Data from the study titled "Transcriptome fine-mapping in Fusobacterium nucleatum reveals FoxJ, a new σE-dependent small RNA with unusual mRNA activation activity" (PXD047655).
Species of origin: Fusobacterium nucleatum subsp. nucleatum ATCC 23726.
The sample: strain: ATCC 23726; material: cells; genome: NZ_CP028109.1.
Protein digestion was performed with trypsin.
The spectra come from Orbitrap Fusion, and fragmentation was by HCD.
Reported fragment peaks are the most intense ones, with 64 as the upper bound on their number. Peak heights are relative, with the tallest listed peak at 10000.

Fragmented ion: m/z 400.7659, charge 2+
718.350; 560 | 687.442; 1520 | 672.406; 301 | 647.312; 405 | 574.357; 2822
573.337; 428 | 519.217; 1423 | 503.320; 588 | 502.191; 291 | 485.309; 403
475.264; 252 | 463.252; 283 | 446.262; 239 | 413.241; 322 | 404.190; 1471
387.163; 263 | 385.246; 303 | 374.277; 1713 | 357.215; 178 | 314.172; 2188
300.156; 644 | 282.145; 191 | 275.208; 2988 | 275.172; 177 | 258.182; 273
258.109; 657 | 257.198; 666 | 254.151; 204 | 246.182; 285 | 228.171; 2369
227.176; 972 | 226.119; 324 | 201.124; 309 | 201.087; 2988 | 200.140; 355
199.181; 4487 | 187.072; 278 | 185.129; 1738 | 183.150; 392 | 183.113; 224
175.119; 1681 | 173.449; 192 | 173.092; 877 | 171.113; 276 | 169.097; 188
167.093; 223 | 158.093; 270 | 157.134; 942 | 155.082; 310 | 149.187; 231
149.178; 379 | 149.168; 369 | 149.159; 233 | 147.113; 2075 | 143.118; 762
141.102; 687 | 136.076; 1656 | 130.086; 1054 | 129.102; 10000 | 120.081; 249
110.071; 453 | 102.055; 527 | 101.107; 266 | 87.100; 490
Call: ILAEVKK, probability 0.70; or LIAEVKK, probability 0.25
I/L variants: identical fragment masses.
Assigned peaks, taking the likeliest candidate: 147.113 y1 | 275.208 y2 | 374.277 y3 | 503.320 y4 | 574.357 y5 | 687.442 y6 | 227.176 b2 | 129.102 y1-H2O | 130.086 y1-NH3 | 257.198 y2-H2O | 258.182 y2-NH3 | 485.309 y4-H2O | 199.181 a2 | 282.145 int AEV-H2O | 300.156 int AEV | 314.172 int LAE | 357.215 int EVK | 413.241 int LAEV | 101.107 imm. K | 102.055 imm. E